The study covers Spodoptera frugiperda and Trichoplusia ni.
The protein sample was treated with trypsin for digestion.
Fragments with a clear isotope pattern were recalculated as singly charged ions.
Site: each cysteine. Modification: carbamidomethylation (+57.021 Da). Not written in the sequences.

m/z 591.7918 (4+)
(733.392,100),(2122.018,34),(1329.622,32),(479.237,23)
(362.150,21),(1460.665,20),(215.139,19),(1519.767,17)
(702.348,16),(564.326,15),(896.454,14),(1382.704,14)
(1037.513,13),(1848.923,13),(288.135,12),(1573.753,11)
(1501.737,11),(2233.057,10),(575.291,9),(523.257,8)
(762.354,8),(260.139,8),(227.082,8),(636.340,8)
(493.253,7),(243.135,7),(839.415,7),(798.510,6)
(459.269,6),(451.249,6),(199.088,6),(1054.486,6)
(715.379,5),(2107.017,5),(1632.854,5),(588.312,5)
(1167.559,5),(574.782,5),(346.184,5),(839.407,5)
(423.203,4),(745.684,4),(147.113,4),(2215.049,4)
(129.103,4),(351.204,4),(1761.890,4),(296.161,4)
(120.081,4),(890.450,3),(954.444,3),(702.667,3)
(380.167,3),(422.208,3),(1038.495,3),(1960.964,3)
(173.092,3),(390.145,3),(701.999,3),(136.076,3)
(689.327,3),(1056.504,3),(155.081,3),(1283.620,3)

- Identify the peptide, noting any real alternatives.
  LEGSESELHTLITDHNELGGGR (confidence 0.99)

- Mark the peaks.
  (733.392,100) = n/a,(2122.018,34) = y20,(1329.622,32) = n/a,(479.237,23) = n/a
(362.150,21) = n/a,(1460.665,20) = n/a,(215.139,19) = a2,(1519.767,17) = y14
(702.348,16) = y7,(564.326,15) = n/a,(896.454,14) = n/a,(1382.704,14) = y13
(1037.513,13) = n/a,(1848.923,13) = y17,(288.135,12) = n/a,(1573.753,11) = n/a
(1501.737,11) = n/a,(2233.057,10) = y21-H2O,(575.291,9) = n/a,(523.257,8) = n/a
(762.354,8) = n/a,(260.139,8) = n/a,(227.082,8) = n/a,(636.340,8) = n/a
(493.253,7) = n/a,(243.135,7) = b2,(839.415,7) = y8,(798.510,6) = n/a
(459.269,6) = y5,(451.249,6) = n/a,(199.088,6) = n/a,(1054.486,6) = n/a
(715.379,5) = n/a,(2107.017,5) = n/a,(1632.854,5) = y15,(588.312,5) = y6
(1167.559,5) = n/a,(574.782,5) = n/a,(346.184,5) = y4,(839.407,5) = n/a
(423.203,4) = n/a,(745.684,4) = n/a,(147.113,4) = n/a,(2215.049,4) = n/a
(129.103,4) = n/a,(351.204,4) = n/a,(1761.890,4) = y16,(296.161,4) = n/a
(120.081,4) = n/a,(890.450,3) = n/a,(954.444,3) = y9,(702.667,3) = n/a
(380.167,3) = n/a,(422.208,3) = n/a,(1038.495,3) = b19++,(1960.964,3) = n/a
(173.092,3) = n/a,(390.145,3) = n/a,(701.999,3) = n/a,(136.076,3) = n/a
(689.327,3) = n/a,(1056.504,3) = n/a,(155.081,3) = n/a,(1283.620,3) = n/a